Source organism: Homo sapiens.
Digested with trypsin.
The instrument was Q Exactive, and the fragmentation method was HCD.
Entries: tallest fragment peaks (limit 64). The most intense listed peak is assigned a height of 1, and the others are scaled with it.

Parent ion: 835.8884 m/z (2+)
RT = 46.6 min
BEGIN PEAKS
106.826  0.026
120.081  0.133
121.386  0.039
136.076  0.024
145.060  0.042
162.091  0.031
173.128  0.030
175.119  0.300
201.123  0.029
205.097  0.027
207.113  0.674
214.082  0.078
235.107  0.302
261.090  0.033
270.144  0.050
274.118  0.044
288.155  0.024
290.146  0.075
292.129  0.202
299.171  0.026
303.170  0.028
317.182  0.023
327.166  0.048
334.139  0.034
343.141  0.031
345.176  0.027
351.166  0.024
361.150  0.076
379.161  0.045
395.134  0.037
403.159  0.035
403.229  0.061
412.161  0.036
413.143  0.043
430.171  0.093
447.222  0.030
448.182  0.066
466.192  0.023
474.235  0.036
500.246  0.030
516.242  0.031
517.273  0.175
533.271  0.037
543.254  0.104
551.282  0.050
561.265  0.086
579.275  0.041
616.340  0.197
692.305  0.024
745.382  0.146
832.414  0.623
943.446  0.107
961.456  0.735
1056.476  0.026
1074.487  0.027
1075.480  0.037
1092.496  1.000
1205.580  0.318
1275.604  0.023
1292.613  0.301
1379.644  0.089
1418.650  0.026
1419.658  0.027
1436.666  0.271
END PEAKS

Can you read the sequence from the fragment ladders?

The 2+ precursor at m/z 835.8884 corresponds to a neutral mass of 1669.762 Da.

Stepping through the y ions from the C-terminus, beginning from water plus a proton (19.018):
y1 175.119: +156.101 = R
y2 290.146: +115.027 = D
y3 403.229: +113.083 = L/I
y4 517.273: +114.044 = N
y5 616.340: +99.067 = V
y6 745.382: +129.042 = E
y7 832.414: +87.032 = S
y8 961.456: +129.042 = E
y9 1092.496: +131.040 = M
y10 1205.580: +113.084 = L/I
y11 1292.613: +87.033 = S
y12 1379.644: +87.031 = S
y13 1436.666: +57.022 = G
Interval from the last y ion to the full peptide (MH+): 234.10 = a gap consistent with A + Y, or F + S, or H + P

The b ions, taken from the N-terminus, build up from a proton (1.007):
b2 235.107: +234.100 = a gap consistent with A + Y, or F + S, or H + P
b3 292.129: +57.022 = G
b4 379.161: +87.032 = S
b5 466.192: +87.031 = S
b6 579.275: +113.083 = L/I

Sequence with mass gaps: [gap 234.100]GSSLMESEVNLDR. Mass does not tell L from I, so L stands for either.

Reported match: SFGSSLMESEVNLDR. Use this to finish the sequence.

234.100 Da is SF, whose residues add up to 234.100.
Peptide mass: 1669.762 Da (calculated).

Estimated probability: 99%
Fragment annotation: 175.119 y1, 290.146 y2, 403.229 y3, 517.273 y4, 616.340 y5, 745.382 y6, 832.414 y7, 961.456 y8, 1092.496 y9, 1205.580 y10, 1292.613 y11, 1379.644 y12, 1436.666 y13, 235.107 b2, 292.129 b3, 379.161 b4, 466.192 b5, 579.275 b6, 500.246 y4-NH3, 943.446 y8-H2O, 1074.487 y9-H2O, 1075.480 y9-NH3, 1418.650 y13-H2O, 274.118 b3-H2O, 361.150 b4-H2O, 448.182 b5-H2O, 561.265 b6-H2O, 692.305 b7-H2O, 207.113 a2, 351.166 a4, 551.282 a6, 145.060 int. GS, 173.128 int. SL-CO, 201.123 int. SL, 205.097 int. FG, 261.090 int. ME, 270.144 int. SSL-H2O, 288.155 int. SSL, 345.176 int. GSSL, 120.081 Imm-F, 1419.658 y13-H2O isotope